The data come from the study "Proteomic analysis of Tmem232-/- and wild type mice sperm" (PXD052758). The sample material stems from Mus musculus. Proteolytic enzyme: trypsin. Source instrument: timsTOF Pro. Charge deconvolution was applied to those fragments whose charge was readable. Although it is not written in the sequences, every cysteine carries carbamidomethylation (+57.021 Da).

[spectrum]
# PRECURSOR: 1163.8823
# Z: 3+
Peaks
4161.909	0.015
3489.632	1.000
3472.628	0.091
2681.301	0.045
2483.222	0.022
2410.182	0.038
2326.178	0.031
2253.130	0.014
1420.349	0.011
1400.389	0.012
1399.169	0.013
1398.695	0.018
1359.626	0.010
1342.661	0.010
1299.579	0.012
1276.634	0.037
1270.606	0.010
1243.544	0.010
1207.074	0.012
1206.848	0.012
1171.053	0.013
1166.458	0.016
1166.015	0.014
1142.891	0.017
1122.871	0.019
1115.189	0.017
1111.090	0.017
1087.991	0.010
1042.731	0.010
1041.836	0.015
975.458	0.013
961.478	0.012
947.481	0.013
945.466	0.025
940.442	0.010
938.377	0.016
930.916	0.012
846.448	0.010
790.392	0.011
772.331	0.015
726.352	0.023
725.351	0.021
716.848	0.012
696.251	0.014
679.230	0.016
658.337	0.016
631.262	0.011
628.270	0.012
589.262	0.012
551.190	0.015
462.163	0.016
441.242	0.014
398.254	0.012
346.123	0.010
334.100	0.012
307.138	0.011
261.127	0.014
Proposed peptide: M[Oxidation]DAQSFLEAAASTNFPTNKPPPPSPVVQDECK
Estimated probability: 60%
Alternative assignments: none of these (40%)
Fragment matches:
y2 307.138
y13²⁺ 725.351
y17²⁺ 945.466
y22 2410.182
y24²⁺ 1276.634
y25 2681.301
b3 334.100
b4 462.163
b6 696.251
b8 938.377
y13-NH3²⁺ 716.848
b6-NH3 679.230